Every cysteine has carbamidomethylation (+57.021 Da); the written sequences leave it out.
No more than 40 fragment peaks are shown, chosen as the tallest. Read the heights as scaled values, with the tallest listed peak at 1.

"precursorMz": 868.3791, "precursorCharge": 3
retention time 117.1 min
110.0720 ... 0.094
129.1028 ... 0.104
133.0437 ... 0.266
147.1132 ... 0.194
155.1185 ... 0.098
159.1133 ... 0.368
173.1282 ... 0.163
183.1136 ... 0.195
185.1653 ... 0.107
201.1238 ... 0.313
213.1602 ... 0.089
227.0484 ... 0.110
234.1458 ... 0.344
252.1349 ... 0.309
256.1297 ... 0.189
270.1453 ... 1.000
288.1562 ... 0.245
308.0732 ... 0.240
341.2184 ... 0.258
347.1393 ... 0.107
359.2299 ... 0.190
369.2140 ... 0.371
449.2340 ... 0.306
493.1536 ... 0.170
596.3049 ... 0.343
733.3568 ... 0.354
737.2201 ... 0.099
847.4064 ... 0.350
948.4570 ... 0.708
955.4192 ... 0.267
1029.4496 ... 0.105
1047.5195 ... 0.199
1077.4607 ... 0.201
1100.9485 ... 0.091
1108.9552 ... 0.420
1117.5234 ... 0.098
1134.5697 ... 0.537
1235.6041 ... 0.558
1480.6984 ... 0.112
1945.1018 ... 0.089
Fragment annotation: y1 (147.1132); y2 (234.1458); y4 (449.2340); y5 (596.3049); y6 (733.3568); y7 (847.4064); y8 (948.4570); y9 (1047.5195); y11 (1235.6041); y13 (1480.6984); y17 2+ (955.4192); y19 2+ (1108.9552); b2 (201.1238); b3 (288.1562); y1-H2O (129.1028); y10-NH3 (1117.5234); b2-H2O (183.1136); b3-H2O (270.1453); b4-H2O (369.2140); a2 (173.1282); internal CM[+15.9949] (308.0732); internal SVC (347.1393); internal CM[+15.9949]GQ (493.1536); H immonium (110.0720); C(cam) immonium (133.0437)
Candidates, best first:
#1 LSSVCM[+15.9949]GQEDNMTSVTNHFSQSK | almost certain, 98%
Calculated monoisotopic mass: 2602.1098 Da
Precursor mass error: +2.2 ppm
Source protein: E3 ubiquitin-protein ligase RAD18 (RAD18, Q9NS91)
Protein's organism: Homo sapiens
Order not shown by the fragments: L1-S2, C5-M6, G7-D10, N11-M12, T13-S14, S20-Q21

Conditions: The sample was prepared from Homo sapiens. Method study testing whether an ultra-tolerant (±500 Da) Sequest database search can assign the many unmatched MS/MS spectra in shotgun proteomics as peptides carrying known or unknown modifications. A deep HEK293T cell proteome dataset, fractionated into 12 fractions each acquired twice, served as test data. Experimental condition: strain: HEK293T; material: cells; method: Q Exactive, data-dependent MS/MS. The proteins were cleaved with trypsin. Ion dissociation was performed by HCD.